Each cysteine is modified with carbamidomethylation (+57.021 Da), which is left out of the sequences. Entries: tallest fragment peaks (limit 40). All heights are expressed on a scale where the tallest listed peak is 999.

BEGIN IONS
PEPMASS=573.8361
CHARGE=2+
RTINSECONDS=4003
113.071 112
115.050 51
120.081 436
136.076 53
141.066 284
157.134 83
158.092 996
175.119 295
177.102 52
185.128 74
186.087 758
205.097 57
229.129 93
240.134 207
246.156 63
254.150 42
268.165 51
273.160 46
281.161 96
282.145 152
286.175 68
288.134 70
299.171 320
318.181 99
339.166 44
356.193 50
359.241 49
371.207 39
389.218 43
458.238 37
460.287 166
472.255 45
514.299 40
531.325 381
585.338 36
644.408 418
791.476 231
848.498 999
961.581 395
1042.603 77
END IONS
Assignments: imm(F) = 120.081, int(AL-28) = 157.134, a2 = 158.092, y1 = 175.119, int(GF-28) = 177.102, int(AL) = 185.128, b2 = 186.087, int(GF) = 205.097, y2-17 = 229.129, y2 = 246.156, int(LAT-18) = 268.165, b3-18 = 281.161, b3-17 = 282.145, int(LAT) = 286.175, b3 = 299.171, int(LGF) = 318.181, b4-17 = 339.166, b4 = 356.193, y3 = 359.241, int(ALGF) = 389.218, y4 = 460.287, y5-17 = 514.299, y5 = 531.325, y6 = 644.408, y7 = 791.476, y8 = 848.498, y9 = 961.581
Suggested sequence: NALGFLATLAR
Estimated confidence: confident
Lower-ranked matches: none found
Modifications: none | Molecular formula: C52H87N15O14 | Error: +1.7 ppm | Matched intensity: 86% | Cleavages seen: 9 of 10 | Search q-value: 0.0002 | Measured neutral mass: 1145.658 Da | Stretches of unproven order: N1-A2

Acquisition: Material from Synechococcus elongatus PCC 7942 = FACHB-805 was analysed. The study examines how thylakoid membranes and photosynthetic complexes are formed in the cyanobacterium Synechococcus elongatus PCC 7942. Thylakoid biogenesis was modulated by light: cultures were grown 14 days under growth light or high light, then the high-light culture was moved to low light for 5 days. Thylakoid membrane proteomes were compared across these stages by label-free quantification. Recorded for this sample: strain: PCC 7942; material: isolated thylakoid membranes; genotype: wild type; medium: BG11; treatment: growth light (40 µmol photons m-2 s-1); time: 14 days. Protease used: trypsin. For these measurements the instrument was Q Exactive.